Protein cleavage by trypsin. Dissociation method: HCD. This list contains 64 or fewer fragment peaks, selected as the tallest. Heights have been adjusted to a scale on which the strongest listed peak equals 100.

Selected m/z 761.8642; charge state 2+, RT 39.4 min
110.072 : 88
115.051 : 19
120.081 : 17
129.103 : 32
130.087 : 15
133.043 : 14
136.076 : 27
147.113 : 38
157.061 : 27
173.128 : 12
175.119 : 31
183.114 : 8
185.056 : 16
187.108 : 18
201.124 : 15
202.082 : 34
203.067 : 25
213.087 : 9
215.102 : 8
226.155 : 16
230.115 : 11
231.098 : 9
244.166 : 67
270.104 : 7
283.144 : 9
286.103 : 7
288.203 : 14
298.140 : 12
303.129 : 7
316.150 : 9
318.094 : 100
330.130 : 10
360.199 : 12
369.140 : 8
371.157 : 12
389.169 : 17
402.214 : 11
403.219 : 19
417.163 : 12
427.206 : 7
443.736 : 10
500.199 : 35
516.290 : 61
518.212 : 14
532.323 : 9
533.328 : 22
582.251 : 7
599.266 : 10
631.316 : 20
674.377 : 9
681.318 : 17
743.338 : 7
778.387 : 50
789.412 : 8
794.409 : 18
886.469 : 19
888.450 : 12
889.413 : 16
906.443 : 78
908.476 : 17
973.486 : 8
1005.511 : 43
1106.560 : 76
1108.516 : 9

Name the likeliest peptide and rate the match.
SDDVTVQFDGVNAR, near certain

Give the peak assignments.
175.12 (y1), 360.20 (y3), 516.29 (y5), 631.32 (y6), 778.39 (y7), 906.44 (y8), 1005.51 (y9), 1106.56 (y10), 203.07 (b2), 318.09 (b3), 417.16 (b4), 518.21 (b5), 889.41 (y8-17), 185.06 (b2-18), 500.20 (b5-18), 599.27 (b6-18), 389.17 (a4), 173.13 (int. VT-28), 183.11 (int. VT-18), 187.11 (int. DV-28), 201.12 (int. VT), 215.10 (int. DV), 298.14 (int. DVT-18), 316.15 (int. DVT), 330.13 (int. DDV), 120.08 (immonium F)

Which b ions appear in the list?
b2, b3, b4 and b5.

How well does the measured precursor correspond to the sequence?
Since the calculated m/z is 761.8603, the error works out to +5.2 ppm.